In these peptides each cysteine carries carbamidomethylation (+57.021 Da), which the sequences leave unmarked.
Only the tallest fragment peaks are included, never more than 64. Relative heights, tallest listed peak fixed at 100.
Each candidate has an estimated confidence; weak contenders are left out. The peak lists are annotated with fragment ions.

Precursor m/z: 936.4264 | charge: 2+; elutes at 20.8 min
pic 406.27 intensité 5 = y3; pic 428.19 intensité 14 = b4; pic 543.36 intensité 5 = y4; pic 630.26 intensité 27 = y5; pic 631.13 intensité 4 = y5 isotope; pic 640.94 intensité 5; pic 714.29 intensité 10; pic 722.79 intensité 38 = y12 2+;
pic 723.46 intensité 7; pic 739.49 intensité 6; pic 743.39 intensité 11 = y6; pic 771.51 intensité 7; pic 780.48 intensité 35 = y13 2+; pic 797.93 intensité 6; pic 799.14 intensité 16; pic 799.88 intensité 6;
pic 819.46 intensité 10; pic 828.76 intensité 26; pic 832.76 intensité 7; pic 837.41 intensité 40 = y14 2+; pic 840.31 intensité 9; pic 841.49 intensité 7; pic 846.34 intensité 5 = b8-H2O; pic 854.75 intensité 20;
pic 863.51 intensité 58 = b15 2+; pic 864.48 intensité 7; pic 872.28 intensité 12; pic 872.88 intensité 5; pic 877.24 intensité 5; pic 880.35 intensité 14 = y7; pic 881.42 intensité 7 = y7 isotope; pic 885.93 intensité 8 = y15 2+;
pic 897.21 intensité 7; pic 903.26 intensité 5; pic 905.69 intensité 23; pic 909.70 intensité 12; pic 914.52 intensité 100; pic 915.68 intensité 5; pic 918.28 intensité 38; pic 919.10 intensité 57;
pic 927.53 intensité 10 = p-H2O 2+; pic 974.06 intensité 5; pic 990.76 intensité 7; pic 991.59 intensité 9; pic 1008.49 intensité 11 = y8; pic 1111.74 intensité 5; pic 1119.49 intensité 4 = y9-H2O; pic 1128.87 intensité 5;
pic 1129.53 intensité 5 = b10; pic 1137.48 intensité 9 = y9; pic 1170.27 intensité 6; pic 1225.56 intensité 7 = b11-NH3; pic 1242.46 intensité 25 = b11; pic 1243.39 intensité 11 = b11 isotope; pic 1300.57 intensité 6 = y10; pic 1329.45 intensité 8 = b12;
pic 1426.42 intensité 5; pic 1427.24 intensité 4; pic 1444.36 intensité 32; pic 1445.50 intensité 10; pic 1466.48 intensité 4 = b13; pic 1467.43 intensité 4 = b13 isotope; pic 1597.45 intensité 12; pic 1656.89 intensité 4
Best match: TPNDGSYEQHISHMQK (confidence 0.99)
Mods: none | Monoisotopic mass: 1870.8268 Da | Mass error: +6.1 ppm | Bonds covered: 13 of 15 | Protein match: C2 domain-containing protein 5 (C2CD5, Q86YS7) | Protein's organism: Homo sapiens | Precursor neutral mass: 1870.838 Da | Order taken from the database: G5-S6, M14-Q15

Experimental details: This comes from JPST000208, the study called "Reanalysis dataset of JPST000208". Organism(s): Homo sapiens. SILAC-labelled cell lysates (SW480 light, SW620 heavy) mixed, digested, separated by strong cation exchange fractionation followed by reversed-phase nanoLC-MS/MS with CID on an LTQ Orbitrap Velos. Experimental condition: material: cultured cells; health: colorectal cancer; mixed cell lines: SW480 (non-metastatic) and SW620 (metastatic). Enzymatic digestion was performed using trypsin. For these measurements the instrument was LTQ Orbitrap Velos. Expect fragment mass errors of up to 0.5 m/z.